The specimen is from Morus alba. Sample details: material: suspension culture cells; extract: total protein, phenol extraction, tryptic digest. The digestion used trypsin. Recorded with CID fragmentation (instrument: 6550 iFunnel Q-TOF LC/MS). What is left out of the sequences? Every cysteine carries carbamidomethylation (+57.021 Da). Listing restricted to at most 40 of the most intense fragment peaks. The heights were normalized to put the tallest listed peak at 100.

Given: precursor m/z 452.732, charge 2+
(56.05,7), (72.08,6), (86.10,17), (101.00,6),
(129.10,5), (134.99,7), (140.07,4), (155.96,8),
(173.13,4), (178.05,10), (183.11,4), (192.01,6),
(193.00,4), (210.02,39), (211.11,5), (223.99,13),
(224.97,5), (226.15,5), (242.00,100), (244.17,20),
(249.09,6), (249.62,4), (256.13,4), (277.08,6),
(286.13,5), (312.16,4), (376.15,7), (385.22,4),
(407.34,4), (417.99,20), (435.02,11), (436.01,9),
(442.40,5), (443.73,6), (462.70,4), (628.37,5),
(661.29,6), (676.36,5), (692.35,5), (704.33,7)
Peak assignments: 244.17 -> y2 +PK; 628.37 -> y6; 277.08 -> b2 +M[Oxidation]E; 376.15 -> b3 +V; 661.29 -> b6 +IGD; 129.10 -> y1-H2O; 226.15 -> y2-H2O; 249.09 -> a2; 443.73 -> parent-H2O²⁺; 72.08 -> Imm-V; 86.10 -> Imm-L/I
Possible peptides:
1) M[Oxidation]EVIGDPK (prob. 90%)
Modified residues: oxidation on M1
Molecular formula: C38H65N9O14S
Theoretical neutral mass: 903.4372 Da
Backbone bonds with an ion: 3 of 7
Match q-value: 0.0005
Source protein: NADP-dependent oxidoreductase domain-containing protein (L484_022319, W9QJ44)
Precursor neutral mass: 903.449 Da